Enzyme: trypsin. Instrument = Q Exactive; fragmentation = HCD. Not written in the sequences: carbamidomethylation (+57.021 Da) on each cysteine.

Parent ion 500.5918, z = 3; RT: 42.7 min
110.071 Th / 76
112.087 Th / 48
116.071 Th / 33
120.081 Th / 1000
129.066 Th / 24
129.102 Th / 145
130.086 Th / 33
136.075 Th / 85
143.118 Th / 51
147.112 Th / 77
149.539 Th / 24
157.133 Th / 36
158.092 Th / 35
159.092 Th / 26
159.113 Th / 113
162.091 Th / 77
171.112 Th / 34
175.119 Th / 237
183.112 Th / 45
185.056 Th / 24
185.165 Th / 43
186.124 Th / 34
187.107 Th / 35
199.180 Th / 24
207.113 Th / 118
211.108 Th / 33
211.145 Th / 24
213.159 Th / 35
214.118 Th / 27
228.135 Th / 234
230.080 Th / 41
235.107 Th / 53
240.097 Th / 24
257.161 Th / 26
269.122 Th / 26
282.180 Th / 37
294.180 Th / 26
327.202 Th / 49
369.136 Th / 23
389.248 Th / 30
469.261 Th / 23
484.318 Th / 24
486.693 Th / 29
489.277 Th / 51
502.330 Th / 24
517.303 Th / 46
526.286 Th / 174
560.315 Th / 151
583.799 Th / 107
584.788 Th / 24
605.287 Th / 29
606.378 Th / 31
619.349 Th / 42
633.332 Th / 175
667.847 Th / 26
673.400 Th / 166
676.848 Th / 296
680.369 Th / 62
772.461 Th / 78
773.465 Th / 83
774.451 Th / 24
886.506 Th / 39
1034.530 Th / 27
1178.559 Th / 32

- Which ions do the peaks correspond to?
  * 175.119 = y1 +R
* 517.303 = y4 +TLQ
* 680.369 = y5 +Y
* 469.261 = y7++ +TR
* 526.286 = y8++ +N
* 583.799 = y9++ +D
* 633.332 = y10++ +V
* 676.848 = y11++ +S
* 235.107 = b2 +FS
* 158.092 = y1-NH3
* 1034.530 = y8-NH3
* 667.847 = y11-H2O++
* 207.113 = a2
* 159.113 = int(SV-CO)
* 187.107 = int(SV)
* 112.087 = Imm-R-NH3
* 120.081 = Imm-F
* 136.075 = Imm-Y

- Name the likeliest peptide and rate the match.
  FSVDNTRYTLQR (confident, 99%)